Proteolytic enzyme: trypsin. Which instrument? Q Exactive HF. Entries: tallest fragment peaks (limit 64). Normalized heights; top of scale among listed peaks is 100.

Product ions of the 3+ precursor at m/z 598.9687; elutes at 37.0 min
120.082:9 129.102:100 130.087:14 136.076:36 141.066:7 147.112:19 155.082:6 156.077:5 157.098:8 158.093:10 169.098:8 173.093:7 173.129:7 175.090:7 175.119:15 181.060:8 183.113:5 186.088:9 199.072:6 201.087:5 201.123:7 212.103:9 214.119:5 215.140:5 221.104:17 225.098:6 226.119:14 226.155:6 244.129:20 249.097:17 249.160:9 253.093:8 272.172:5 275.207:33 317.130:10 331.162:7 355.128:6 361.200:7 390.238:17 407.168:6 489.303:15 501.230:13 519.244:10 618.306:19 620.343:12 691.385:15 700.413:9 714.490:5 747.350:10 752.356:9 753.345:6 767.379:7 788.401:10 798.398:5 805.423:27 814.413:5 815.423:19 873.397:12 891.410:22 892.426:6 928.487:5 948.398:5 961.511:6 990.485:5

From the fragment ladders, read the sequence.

Taking the precursor at m/z 598.9687 with its charge of 3+, we get a neutral mass of 1793.884 Da.

We read the y series from the C-terminus, starting from water plus a proton (19.018):
y1 147.112: +128.094 = K
y2 275.207: +128.095 = K
y3 390.238: +115.031 = D
y4 489.303: +99.065 = V
y5 620.343: +131.040 = M
y6 691.385: +71.042 = A
y7 805.423: +114.038 = N
y 961.511: +156.088 = a gap consistent with R, or G + V
Final y -> MH+: 833.38 = a gap (residues unknown)

b series (read from the N-terminus; start 1.007, a proton):
b 331.162: +330.155 = a gap (residues unknown)
b 519.244: +188.082 = a gap consistent with S + T
b 618.306: +99.062 = V
b 747.350: +129.044 = E
b 891.410: +144.060 = a gap consistent with G + S
b 990.485: +99.075 = V

The complement of y 961.511 lies 87.04 from b 747.350: S
The complement of y 961.511 lies 57.02 from b 891.410: G

Combined: (330.155 Da)(188.082 Da)VESGVNAMVDKK. These steps give only the mass of each gap.

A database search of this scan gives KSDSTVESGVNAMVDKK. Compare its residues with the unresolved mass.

KSD accounts for the 330.155 gap (calc. 330.154).
ST accounts for the 188.082 gap (calc. 188.080).
The whole peptide comes to 1793.883 Da, against 1793.884 measured.

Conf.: firm
Annotation: y1-H2O at 129.102 | y1-NH3 at 130.087 | y1 at 147.112 | b4-NH3++ at 201.087 | int(SGV-H2O) at 226.119 | int(SGV) at 244.129 | y2 at 275.207 | int(NAM) at 317.130 | b3 at 331.162 | y3 at 390.238 | y4 at 489.303 | b5-H2O at 501.230 | b5 at 519.244 | b6 at 618.306 | y5 at 620.343 | y6 at 691.385 | b7 at 747.350 | y7-NH3 at 788.401 | y7 at 805.423 | b9-H2O at 873.397 | b9 at 891.410 | y9 at 961.511 | b10 at 990.485